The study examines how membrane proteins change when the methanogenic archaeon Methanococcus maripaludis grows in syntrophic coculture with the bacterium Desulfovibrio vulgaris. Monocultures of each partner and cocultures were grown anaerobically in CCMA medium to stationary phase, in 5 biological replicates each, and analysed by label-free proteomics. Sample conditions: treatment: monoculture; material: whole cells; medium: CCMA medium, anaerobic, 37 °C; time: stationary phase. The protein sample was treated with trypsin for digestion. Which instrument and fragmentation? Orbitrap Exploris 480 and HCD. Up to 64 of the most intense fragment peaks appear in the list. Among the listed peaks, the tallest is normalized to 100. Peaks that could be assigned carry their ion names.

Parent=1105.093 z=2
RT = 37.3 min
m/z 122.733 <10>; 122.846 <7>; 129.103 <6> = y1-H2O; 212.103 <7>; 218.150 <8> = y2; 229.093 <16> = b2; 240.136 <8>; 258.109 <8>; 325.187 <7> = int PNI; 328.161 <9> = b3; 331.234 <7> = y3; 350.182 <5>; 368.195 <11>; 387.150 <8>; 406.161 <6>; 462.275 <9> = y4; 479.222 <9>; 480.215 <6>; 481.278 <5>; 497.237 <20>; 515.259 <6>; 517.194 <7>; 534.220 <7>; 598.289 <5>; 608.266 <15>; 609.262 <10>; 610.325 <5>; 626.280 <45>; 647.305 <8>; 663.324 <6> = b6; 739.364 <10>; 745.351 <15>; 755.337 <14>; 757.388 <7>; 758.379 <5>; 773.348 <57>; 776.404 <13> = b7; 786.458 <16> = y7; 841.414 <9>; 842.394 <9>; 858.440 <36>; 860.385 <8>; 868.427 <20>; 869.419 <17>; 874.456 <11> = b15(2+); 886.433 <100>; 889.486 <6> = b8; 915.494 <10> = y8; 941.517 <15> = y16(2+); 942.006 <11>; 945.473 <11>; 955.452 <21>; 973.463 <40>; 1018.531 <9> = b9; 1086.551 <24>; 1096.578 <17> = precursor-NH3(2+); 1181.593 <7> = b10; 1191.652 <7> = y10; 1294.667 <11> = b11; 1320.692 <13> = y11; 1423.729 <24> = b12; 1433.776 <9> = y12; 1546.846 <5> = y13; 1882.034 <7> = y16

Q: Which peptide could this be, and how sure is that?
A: NNVPTHLIEYIEPNIMIAK, 99%

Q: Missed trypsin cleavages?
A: Missed sites: 0.